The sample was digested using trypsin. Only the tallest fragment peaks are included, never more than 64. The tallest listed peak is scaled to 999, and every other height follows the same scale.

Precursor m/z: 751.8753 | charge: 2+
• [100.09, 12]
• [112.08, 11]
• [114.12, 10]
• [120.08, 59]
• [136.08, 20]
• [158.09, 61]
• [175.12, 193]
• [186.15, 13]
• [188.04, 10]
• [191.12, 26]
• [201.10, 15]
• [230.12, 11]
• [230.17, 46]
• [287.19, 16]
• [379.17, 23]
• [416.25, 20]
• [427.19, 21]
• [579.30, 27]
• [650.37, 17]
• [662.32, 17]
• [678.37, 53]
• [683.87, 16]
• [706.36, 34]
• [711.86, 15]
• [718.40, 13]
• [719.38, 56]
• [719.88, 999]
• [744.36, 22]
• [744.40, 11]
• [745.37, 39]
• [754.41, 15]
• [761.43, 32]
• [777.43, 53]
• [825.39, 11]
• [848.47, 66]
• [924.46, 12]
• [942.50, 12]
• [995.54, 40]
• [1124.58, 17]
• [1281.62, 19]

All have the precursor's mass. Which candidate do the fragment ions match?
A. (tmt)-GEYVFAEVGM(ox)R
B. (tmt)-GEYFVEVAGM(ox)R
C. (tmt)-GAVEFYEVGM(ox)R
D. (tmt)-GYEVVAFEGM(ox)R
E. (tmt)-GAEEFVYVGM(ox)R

D
Matched b and y ions per candidate: 8 for A, 6 for B, 4 for C, 11 for D and 4 for E.

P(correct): 99%
What each peak is:
imm F: 120.08
imm Y: 136.08
y1-NH3: 158.09
y1: 175.12
whole tag: 230.17
b1: 287.19
y3: 379.17
b3: 579.30
a4: 650.37
y6-CH4SO: 662.32
b4: 678.37
precursor-CH4SO²⁺: 719.88
b5: 777.43
y7: 825.39
b6: 848.47
y8: 924.46
b7: 995.54
b8: 1124.58